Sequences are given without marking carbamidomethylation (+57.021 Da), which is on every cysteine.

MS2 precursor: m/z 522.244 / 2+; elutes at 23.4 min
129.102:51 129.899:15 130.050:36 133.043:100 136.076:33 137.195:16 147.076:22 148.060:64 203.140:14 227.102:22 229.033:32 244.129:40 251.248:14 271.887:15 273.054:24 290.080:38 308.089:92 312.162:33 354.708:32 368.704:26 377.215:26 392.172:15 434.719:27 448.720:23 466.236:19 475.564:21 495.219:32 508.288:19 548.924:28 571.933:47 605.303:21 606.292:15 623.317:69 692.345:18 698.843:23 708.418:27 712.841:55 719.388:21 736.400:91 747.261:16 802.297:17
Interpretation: KLHEDLCE [99%]
PTMs: only the fixed ones
Elemental formula: C43H70N12O16S
Theoretical neutral mass: 1042.4753 Da
Matched intensity: 49%
Backbone bonds with an ion: 4 of 7
Source protein: Leucine-rich repeat-containing protein 47 (LRRC47, Q8N1G4)
Residues: 361-368
Order taken from the database: K1-E4
What each peak is: [(130.050, "y_1-H2O"), (133.043, "immonium C(cam)"), (148.060, "y_1"), (290.080, "y_2-H2O"), (308.089, "y_2"), (312.162, "b_5(2+)"), (368.704, "b_6(2+)"), (448.720, "b_7(2+)"), (495.219, "int LHED"), (508.288, "b_4"), (605.303, "b_5-H2O"), (606.292, "b_5-NH3"), (623.317, "b_5"), (736.400, "b_6")]

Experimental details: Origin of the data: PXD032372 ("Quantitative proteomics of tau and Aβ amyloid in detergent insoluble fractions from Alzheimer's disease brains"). Sample species: Homo sapiens. Experimental condition: material: frontal cortex; clinical group: Alzheimer's disease. Digest: Lys-N. Mass spectrometer: Orbitrap Eclipse. Fragmentation method: HCD.